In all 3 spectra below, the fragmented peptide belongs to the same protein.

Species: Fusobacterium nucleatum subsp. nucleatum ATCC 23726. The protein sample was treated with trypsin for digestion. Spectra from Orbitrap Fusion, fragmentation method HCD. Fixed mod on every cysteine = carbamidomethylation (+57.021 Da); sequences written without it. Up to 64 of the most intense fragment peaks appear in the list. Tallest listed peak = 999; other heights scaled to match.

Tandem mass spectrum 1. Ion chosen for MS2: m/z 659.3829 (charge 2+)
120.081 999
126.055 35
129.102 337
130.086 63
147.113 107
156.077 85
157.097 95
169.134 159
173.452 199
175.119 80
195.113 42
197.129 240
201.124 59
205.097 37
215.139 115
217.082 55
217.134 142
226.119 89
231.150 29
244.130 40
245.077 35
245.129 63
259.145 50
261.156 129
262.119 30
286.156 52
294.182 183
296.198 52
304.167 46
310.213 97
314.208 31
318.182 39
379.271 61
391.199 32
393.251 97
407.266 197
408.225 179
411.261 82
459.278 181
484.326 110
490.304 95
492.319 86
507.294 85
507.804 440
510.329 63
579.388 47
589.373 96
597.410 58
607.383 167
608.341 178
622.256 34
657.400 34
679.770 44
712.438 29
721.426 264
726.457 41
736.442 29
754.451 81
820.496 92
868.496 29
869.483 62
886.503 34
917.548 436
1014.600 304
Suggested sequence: GVFPPVITVFNK (confidence 0.99)
Assignments: [(147.11, "y1"), (261.16, "y2"), (408.23, "y3"), (507.29, "y4"), (608.34, "y5"), (721.43, "y6"), (820.50, "y7"), (917.55, "y8"), (459.28, "y8²⁺"), (1014.60, "y9"), (507.80, "y9²⁺"), (157.10, "b2"), (304.17, "b3"), (130.09, "y1-NH3"), (244.13, "y2-NH3"), (391.20, "y3-NH3"), (286.16, "b3-H2O"), (129.10, "a2"), (169.13, "int(PV-CO)"), (195.11, "int(PP)"), (197.13, "int(PV)"), (201.12, "int(TV)"), (215.14, "int(IT)"), (217.13, "int(FP-CO)"), (245.13, "int(FP)"), (262.12, "int(FN)"), (294.18, "int(PPV)"), (296.20, "int(VIT-H2O)"), (310.21, "int(PVI)"), (314.21, "int(VIT)"), (407.27, "int(PPVI)"), (411.26, "int(PVIT)"), (510.33, "int(PVITV)"), (607.38, "int(PPVITV)"), (657.40, "int(PVITVF)"), (120.08, "immonium F")]

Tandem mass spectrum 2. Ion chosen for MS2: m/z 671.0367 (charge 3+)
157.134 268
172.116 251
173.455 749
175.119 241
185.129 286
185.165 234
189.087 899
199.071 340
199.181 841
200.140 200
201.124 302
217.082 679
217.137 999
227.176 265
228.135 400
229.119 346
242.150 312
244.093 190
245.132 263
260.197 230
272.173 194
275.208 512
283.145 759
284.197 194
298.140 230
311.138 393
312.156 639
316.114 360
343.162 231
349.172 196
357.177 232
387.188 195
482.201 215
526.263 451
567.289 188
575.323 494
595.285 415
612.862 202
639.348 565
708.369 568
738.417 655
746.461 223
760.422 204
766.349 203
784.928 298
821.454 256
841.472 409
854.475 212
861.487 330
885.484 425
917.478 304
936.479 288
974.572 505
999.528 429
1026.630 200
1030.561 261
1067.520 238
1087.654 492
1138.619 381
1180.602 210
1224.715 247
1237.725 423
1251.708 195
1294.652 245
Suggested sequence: DTIIDQTHLIDMLNIKK (confidence 0.99)
Assignments: [(275.21, "y2"), (746.46, "y6"), (861.49, "y7"), (974.57, "y8"), (1087.65, "y9"), (1224.72, "y10"), (612.86, "y10²⁺"), (784.93, "y13²⁺"), (841.47, "y14²⁺"), (217.08, "b2"), (199.07, "b2-H2O"), (312.16, "b3-H2O"), (189.09, "a2"), (357.18, "int(IDQ)"), (482.20, "int(DQTH)")]
Likely also present: LDLNFVIYTSR, charge 2, m/z 670.86; its peaks: y1 175.12, b2 229.12, y4 526.26, y5 639.35, y6 738.42, y7 885.48, y8 999.53

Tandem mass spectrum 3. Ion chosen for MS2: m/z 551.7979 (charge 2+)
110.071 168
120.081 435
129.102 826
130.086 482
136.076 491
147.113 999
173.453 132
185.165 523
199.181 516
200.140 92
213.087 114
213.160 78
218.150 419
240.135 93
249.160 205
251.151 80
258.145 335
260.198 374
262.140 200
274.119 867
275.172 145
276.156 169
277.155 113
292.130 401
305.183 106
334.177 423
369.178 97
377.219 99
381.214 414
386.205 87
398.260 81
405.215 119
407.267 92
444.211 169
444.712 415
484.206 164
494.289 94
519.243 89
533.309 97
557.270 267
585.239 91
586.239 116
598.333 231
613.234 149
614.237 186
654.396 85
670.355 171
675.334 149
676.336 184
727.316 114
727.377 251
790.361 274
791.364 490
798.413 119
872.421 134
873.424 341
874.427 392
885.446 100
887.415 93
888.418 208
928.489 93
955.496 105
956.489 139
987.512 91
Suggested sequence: DGRIDIQSAK (confidence 0.99)
Assignments: [(147.11, "y1"), (218.15, "y2"), (305.18, "y3"), (494.29, "y9²⁺"), (557.27, "b5"), (670.36, "b6"), (798.41, "b7"), (885.45, "b8"), (956.49, "b9"), (129.10, "y1-H2O"), (130.09, "y1-NH3"), (200.14, "y2-H2O"), (928.49, "a9")]

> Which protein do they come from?
Dihydrodipicolinate synthetase family (dapA, D5RB61).

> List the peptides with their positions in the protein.
GVFPPVITVFNK (6-17), DGRIDIQSAK (18-27), DTIIDQTHLIDMLNIKK (165-181).

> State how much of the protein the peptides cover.
The covered part amounts to 39 of 298 residues (13%).